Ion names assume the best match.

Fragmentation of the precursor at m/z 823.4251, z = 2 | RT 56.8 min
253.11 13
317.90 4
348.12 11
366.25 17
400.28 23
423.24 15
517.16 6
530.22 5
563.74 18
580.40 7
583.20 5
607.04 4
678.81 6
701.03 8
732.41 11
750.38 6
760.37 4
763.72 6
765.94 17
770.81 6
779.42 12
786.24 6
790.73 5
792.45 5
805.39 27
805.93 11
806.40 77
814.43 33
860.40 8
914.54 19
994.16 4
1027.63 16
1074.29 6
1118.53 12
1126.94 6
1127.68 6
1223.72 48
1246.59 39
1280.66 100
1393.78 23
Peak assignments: 1280.66 [y12]; 1223.72 [y11]; 1246.59 [b11]; 814.43 [prec-18^2]; 400.28 [y4]; 1393.78 [y13]; 914.54 [y8]; 563.74 [y10^2]; 366.25 [b3]; 765.94 [y14^2]; 1027.63 [y9]; 423.24 [b4]; 253.11 [b2]; 1118.53 [b10]; 732.41 [b7]; 348.12 [b3-18]; 860.40 [b8]; 701.03 [b13^2]; 750.38 [b14^2]
Assignment: DHLGPVLQEEQPGVK
How sure: 0.99
Modified residues: none; Chemical formula: C72H116N20O24; Calculated mass: 1644.8471 Da; Precursor error: -7.0 ppm; Bonds covered: 12 of 14; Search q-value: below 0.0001; Protein: Glucosylceramidase (AB1Y20_005708, A0AB34J2U4); Residues: 254-268; Protein's organism: Prymnesium parvum; Precursor neutral mass: 1644.836 Da; Order not shown by the fragments: P12-G13

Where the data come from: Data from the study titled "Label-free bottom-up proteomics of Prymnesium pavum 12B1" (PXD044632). The material is from Prymnesium parvum. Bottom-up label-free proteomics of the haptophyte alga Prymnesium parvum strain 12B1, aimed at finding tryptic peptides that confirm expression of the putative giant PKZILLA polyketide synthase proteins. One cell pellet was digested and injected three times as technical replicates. The sample: strain: 12B1; material: lyophilized cell pellet; extract: tryptic peptides (urea/SDS lysate). Proteolysis: trypsin. Instrument = Orbitrap Fusion; fragmentation = CID. The fragment scans are low resolution (about ±0.5 m/z).